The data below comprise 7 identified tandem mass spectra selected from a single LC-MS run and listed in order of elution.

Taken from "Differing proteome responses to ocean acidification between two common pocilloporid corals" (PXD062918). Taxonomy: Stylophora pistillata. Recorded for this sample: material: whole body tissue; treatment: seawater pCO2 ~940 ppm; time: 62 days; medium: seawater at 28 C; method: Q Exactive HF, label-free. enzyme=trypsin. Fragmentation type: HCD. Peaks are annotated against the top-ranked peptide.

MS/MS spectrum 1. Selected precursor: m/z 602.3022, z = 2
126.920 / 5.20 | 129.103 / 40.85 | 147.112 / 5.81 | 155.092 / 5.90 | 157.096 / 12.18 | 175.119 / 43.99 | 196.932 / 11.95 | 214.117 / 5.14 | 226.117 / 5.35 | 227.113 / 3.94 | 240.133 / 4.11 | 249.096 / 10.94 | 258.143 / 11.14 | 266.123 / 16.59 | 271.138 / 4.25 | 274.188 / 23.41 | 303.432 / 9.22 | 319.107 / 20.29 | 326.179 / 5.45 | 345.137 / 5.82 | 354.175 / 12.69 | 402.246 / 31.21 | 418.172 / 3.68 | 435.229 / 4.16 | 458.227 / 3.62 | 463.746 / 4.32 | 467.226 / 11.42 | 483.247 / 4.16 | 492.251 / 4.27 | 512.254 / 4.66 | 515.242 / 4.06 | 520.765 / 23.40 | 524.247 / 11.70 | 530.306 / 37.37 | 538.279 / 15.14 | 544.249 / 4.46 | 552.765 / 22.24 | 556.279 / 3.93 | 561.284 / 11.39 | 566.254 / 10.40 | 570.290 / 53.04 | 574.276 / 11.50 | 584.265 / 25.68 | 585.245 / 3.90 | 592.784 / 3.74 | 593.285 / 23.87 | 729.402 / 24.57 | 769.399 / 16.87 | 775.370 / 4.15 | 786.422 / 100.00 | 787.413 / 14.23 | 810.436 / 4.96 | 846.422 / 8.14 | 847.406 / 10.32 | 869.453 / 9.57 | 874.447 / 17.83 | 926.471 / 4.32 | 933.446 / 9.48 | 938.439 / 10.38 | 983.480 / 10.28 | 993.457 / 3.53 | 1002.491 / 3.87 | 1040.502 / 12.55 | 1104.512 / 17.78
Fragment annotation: 175.119 [y(1)] | 274.188 [y(2)] | 402.246 [y(3)] | 530.306 [y(4)] | 729.402 [y(6)] | 786.422 [y(7)] | 933.446 [y(8)] | 467.226 [y(8)++] | 524.247 [y(10)++] | 1104.512 [y(11)] | 552.765 [y(11)++] | 157.096 [b(2)] | 214.117 [b(3)] | 271.138 [b(4)] | 418.172 [b(5)] | 769.399 [y(7)-NH3] | 869.453 [y(8)-CH4SO] | 435.229 [y(8)-CH4SO++] | 926.471 [y(9)-CH4SO] | 492.251 [y(10)-CH4SO++] | 520.765 [y(11)-CH4SO++] | 544.249 [y(11)-NH3++] | 354.175 [b(5)-CH4SO] | 585.245 [b(7)-H2O] | 129.103 [a(2)] | 593.285 [p-H2O++] | 319.107 [int. GGGM[Oxidation]]
Sequence: VGGGM[Oxidation]GQAQQVR (0.90)
Calculated monoisotopic mass: 1202.5826 Da; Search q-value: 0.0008

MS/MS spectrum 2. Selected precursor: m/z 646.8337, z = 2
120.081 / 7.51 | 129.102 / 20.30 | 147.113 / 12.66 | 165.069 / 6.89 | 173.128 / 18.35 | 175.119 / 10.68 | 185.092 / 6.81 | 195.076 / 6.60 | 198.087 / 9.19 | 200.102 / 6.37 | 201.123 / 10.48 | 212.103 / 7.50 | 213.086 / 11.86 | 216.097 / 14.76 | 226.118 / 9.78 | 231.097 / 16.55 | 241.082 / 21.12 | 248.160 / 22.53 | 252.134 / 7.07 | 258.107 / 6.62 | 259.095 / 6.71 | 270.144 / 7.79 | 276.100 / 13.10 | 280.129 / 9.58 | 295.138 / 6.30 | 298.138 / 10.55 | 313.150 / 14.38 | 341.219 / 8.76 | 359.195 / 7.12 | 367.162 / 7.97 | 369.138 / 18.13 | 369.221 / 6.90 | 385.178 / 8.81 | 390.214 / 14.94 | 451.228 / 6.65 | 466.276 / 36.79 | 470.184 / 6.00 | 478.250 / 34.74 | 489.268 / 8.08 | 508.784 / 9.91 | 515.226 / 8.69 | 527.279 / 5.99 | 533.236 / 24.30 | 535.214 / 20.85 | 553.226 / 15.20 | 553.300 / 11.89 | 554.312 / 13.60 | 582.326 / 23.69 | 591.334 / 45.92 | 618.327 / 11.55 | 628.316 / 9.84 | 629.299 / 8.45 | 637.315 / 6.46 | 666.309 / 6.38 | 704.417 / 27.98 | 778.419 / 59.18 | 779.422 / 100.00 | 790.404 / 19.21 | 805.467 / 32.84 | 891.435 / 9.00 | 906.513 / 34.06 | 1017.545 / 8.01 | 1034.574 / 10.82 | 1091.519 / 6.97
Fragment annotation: 147.113 [y(1)] | 248.160 [y(2)] | 478.250 [y(4)] | 591.334 [y(5)] | 704.417 [y(6)] | 805.467 [y(7)] | 906.513 [y(8)] | 1034.574 [y(9)] | 259.095 [b(2)] | 129.102 [y(1)-H2O] | 359.195 [y(3)-H2O] | 1017.545 [y(9)-NH3] | 508.784 [y(9)-H2O++] | 241.082 [b(2)-H2O] | 369.138 [b(3)-H2O] | 470.184 [b(4)-H2O] | 231.097 [a(2)]
Sequence: EEQTTIITETK (0.99)
Calculated monoisotopic mass: 1291.6507 Da; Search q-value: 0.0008

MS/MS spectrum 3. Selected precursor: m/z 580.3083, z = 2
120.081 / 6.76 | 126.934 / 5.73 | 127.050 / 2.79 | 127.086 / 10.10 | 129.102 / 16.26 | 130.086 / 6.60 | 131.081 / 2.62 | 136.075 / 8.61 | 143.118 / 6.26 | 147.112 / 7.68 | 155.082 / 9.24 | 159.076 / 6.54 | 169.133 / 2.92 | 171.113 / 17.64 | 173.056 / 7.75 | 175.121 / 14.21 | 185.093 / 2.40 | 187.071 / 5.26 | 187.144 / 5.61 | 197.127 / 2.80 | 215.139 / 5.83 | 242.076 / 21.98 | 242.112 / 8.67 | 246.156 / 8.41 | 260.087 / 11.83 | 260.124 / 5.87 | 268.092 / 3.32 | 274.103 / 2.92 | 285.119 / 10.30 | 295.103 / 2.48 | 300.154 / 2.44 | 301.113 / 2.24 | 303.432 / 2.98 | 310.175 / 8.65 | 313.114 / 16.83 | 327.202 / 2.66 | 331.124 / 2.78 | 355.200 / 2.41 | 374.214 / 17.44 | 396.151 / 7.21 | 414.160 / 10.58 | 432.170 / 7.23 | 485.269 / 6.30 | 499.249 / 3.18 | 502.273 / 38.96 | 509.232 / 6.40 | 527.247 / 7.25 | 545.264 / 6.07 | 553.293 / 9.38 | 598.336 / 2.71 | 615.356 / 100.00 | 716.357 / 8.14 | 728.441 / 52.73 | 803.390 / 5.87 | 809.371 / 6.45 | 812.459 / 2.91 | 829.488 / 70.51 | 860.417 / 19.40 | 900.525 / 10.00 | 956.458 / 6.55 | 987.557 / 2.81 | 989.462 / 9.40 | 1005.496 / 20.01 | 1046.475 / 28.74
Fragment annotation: 175.121 [y(1)] | 246.156 [y(2)] | 374.214 [y(3)] | 502.273 [y(4)] | 615.356 [y(5)] | 728.441 [y(6)] | 829.488 [y(7)] | 900.525 [y(8)] | 987.557 [y(9)] | 173.056 [b(2)] | 260.087 [b(3)] | 331.124 [b(4)] | 432.170 [b(5)] | 598.336 [y(5)-NH3] | 812.459 [y(7)-NH3] | 242.076 [b(3)-H2O] | 313.114 [b(4)-H2O] | 414.160 [b(5)-H2O] | 527.247 [b(6)-H2O] | 131.081 [int. SA-CO] | 159.076 [int. SA] | 187.144 [int. TI-CO] | 197.127 [int. TI-H2O] | 215.139 [int. TI] | 242.112 [int. SAT-H2O] | 260.124 [int. SAT] | 274.103 [int. DSA]
Sequence: GDSATILQQAR (0.99)
Calculated monoisotopic mass: 1158.5993 Da; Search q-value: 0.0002
Probably co-isolated: LGEGSYGSVYK (2+), giving 147.112 [y(1)] | 171.113 [b(2)] | 300.154 [b(3)] | 310.175 [y(2)] | 553.293 [y(5)] | 716.357 [y(6)] | 803.390 [y(7)] | 860.417 [y(8)] | 989.462 [y(9)] | 1046.475 [y(10)]

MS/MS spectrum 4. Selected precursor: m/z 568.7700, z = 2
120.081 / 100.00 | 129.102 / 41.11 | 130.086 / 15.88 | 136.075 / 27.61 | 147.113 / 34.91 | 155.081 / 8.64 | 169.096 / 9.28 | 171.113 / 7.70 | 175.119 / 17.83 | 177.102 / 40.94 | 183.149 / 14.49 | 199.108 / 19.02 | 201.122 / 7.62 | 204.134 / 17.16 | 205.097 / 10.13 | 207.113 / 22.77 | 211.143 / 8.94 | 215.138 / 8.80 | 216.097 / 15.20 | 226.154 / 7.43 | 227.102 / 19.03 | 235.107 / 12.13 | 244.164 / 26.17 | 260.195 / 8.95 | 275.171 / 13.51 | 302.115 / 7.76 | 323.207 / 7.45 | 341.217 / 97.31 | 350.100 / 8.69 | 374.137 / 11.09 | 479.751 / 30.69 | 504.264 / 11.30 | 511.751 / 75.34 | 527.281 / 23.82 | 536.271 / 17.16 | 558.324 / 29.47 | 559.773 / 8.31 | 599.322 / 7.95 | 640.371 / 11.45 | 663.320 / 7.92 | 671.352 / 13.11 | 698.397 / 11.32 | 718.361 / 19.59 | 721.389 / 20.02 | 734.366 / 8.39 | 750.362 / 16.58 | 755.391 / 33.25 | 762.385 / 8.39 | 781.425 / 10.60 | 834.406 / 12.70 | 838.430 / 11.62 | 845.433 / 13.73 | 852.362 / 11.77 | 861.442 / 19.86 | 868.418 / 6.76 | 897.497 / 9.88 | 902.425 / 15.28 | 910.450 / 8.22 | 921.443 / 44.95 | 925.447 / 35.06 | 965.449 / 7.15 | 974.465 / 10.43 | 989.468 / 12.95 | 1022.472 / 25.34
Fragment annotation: 147.113 [y(1)] | 244.164 [y(2)] | 341.217 [y(3)] | 527.281 [y(5)] | 640.371 [y(6)] | 755.391 [y(7)] | 902.425 [y(8)] | 989.468 [y(9)] | 235.107 [b(2)] | 129.102 [y(1)-H2O] | 130.086 [y(1)-NH3] | 226.154 [y(2)-H2O] | 323.207 [y(3)-H2O] | 838.430 [y(8)-CH4SO] | 207.113 [a(2)] | 350.100 [int. SM[Oxidation]D] | 120.081 [imm(F)]
Sequence: FSM[Oxidation]DLGEPPK (0.99)
Calculated monoisotopic mass: 1135.5220 Da; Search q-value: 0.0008

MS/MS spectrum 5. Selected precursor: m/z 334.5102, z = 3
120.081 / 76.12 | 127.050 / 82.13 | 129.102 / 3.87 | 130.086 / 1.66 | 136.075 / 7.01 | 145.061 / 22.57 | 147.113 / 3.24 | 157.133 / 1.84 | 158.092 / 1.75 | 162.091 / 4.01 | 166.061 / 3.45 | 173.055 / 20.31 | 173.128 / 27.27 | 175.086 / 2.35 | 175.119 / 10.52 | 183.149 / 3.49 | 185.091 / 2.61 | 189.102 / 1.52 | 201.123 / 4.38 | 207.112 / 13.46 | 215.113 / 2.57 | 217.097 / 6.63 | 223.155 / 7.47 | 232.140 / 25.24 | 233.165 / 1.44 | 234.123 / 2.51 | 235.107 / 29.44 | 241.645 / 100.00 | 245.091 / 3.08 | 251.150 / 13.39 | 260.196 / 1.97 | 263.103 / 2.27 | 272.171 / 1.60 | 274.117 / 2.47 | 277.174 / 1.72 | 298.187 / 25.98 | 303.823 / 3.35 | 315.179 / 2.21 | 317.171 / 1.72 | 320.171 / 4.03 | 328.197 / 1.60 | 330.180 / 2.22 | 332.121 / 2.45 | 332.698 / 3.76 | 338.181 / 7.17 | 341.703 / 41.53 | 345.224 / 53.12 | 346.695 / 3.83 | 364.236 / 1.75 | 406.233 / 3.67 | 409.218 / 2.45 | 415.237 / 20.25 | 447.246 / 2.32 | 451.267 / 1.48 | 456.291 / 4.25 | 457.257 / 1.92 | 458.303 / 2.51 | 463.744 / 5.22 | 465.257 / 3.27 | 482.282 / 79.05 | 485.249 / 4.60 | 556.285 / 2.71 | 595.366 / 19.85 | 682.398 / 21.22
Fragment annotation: 175.119 [y(1)] | 232.140 [y(2)] | 345.224 [y(3)] | 482.282 [y(4)] | 241.645 [y(4)++] | 595.366 [y(5)] | 298.187 [y(5)++] | 682.398 [y(6)] | 341.703 [y(6)++] | 415.237 [y(7)++] | 173.055 [b(2)] | 158.092 [y(1)-NH3] | 215.113 [y(2)-NH3] | 328.197 [y(3)-NH3] | 465.257 [y(4)-NH3] | 332.698 [y(6)-H2O++] | 406.233 [y(7)-H2O++] | 463.744 [y(8)-H2O++] | 145.061 [a(2)] | 173.128 [int. SI-CO] | 201.123 [int. SI] | 207.112 [int. FS-CO] | 217.097 [int. FS-H2O] | 223.155 [int. IH-CO] | 235.107 [int. FS] | 251.150 [int. IH] | 263.103 [int. DF] | 320.171 [int. SIH-H2O] | 338.181 [int. SIH] | 364.236 [int. IHI] | 451.267 [int. SIHI] | 485.249 [int. FSIH] | 120.081 [imm(F)]
Sequence: GDFSIHIGR (0.99)
Calculated monoisotopic mass: 1000.5090 Da; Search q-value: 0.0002

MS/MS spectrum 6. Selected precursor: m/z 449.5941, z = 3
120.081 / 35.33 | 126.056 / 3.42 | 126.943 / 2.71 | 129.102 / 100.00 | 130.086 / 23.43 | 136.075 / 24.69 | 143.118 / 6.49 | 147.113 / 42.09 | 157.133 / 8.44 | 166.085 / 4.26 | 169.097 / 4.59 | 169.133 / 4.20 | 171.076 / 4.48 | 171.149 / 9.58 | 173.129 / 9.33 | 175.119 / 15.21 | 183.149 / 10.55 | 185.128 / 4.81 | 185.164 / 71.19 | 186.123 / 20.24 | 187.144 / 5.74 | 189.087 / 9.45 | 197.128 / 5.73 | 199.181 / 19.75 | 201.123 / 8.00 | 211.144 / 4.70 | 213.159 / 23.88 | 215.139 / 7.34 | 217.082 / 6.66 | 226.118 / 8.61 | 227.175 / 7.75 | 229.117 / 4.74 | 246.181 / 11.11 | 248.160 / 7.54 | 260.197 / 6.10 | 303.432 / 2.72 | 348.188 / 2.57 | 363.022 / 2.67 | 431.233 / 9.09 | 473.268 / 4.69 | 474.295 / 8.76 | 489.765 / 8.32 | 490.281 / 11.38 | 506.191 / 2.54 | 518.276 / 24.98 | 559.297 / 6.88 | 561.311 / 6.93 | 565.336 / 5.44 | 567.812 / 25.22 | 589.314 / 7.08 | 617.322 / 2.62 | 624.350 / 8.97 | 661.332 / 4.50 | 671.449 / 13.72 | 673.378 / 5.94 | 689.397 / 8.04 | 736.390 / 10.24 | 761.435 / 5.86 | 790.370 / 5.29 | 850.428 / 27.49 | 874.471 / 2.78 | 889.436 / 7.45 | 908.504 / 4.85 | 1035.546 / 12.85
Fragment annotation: 147.113 [y(1)] | 246.181 [y(2)] | 173.129 [y(3)++] | 474.295 [y(4)] | 589.314 [y(5)] | 736.390 [y(6)] | 850.428 [y(7)] | 489.765 [y(8)++] | 1035.546 [y(9)] | 518.276 [y(9)++] | 567.812 [y(10)++] | 624.350 [y(11)++] | 213.159 [b(2)] | 129.102 [y(1)-H2O] | 130.086 [y(1)-NH3] | 559.297 [y(10)-NH3++] | 185.164 [a(2)] | 186.123 [int. GK] | 201.123 [int. EV-CO] | 229.117 [int. EV] | 506.191 [int. NFDE] | 120.081 [imm(F)]
Sequence: VLVGKNFDEVVK (0.99)
Calculated monoisotopic mass: 1345.7606 Da; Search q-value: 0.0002

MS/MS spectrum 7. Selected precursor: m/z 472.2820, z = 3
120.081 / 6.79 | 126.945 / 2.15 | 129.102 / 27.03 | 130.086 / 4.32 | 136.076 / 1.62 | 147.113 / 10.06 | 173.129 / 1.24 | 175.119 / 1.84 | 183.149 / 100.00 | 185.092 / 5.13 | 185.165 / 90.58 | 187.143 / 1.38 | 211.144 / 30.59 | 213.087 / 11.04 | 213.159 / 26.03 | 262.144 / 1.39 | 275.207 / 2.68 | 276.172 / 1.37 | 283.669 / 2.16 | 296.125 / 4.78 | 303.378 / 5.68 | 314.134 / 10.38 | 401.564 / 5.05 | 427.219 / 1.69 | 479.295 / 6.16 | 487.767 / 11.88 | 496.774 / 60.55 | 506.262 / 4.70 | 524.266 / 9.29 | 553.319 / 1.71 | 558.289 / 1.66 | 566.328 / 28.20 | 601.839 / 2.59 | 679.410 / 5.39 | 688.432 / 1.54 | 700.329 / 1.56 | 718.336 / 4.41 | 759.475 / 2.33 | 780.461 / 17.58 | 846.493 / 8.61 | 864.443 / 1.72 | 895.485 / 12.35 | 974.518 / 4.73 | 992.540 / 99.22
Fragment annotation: 147.113 [y(1)] | 275.207 [y(2)] | 479.295 [y(4)] | 566.328 [y(5)] | 283.669 [y(5)++] | 679.410 [y(6)] | 780.461 [y(7)] | 895.485 [y(8)] | 992.540 [y(9)] | 496.774 [y(9)++] | 553.319 [y(10)++] | 601.839 [y(11)++] | 401.564 [y(11)+++] | 213.159 [b(2)] | 129.102 [y(1)-H2O] | 130.086 [y(1)-NH3] | 974.518 [y(9)-H2O] | 487.767 [y(9)-H2O++] | 185.165 [a(2)] | 183.149 [int. PL-CO] | 185.092 [int. PD-CO] | 211.144 [int. PL] | 213.087 [int. PD] | 276.172 [int. FK] | 296.125 [int. PDT-H2O] | 314.134 [int. PDT] | 427.219 [int. LPDT] | 120.081 [imm(F)]
Sequence: LVPLPDTISGFKK (0.99)
Calculated monoisotopic mass: 1413.8232 Da; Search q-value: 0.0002